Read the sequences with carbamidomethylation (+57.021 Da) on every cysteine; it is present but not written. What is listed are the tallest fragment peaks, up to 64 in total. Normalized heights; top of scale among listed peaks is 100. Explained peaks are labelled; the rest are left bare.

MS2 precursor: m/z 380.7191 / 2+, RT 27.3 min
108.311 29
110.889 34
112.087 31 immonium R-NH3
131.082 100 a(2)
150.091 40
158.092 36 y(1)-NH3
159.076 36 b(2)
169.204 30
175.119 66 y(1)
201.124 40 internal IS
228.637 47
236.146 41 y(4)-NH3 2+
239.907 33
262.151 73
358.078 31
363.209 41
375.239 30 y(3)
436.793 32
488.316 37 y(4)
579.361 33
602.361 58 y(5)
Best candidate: SANISLR
How sure: very likely, 95%
Formula: C31H57N11O11
Calculated mass: 759.4239 Da
Matched intensity: 53%
Neutral mass: 759.424 Da
Order not shown by the fragments: S1-A2, S5-L6

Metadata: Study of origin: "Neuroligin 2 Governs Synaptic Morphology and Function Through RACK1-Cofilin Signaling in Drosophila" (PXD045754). Material from Drosophila melanogaster was analysed. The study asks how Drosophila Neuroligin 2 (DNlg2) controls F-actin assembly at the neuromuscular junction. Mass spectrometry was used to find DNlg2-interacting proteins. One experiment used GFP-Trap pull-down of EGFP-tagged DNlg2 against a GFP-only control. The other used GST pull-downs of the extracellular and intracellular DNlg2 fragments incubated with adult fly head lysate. Sample conditions: extract: affinity pull-down. Proteolysis: trypsin. These are HCD spectra acquired on Q Exactive.